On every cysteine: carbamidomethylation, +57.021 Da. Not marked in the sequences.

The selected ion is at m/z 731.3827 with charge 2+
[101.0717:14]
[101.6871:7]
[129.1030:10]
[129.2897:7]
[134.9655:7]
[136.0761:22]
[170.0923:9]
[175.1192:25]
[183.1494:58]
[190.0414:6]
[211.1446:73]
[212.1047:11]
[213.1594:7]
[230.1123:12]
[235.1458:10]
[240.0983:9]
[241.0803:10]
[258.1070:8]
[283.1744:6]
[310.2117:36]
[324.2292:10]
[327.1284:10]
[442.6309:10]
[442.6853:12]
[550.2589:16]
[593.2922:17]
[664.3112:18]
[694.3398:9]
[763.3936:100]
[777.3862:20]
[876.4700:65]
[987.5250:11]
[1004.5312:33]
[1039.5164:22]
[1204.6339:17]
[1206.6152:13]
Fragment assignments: [(175.1192, "y1"), (593.2922, "y5"), (763.3936, "y7"), (876.4700, "y8"), (1004.5312, "y9"), (1204.6339, "y11"), (258.1070, "b2"), (987.5250, "y9-NH3"), (240.0983, "b2-H2O"), (241.0803, "b2-NH3"), (327.1284, "b3-H2O"), (1039.5164, "b10-H2O"), (101.0717, "a1"), (230.1123, "a2")]
First choice: QESLQIGLGMMVR
Reliability: 0.99
Modifications: none
Molecular formula: C61H108N18O19S2
Precursor mass error: +2.0 ppm
Backbone bonds with an ion: 6 of 12
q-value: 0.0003
Protein: Cation/H+ exchanger transmembrane domain-containing protein (HMPREF9195_01599, A0AA87NQ32)
Position in protein: 349-361
Order not fixed by the main ion series: Q1-E2, S3-L4, G7-L8, G9-V12

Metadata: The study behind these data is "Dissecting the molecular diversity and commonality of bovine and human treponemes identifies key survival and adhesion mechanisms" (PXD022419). Conditions of this sample: material: cell pellet. The protease here was trypsin. The peptides were measured on Q Exactive.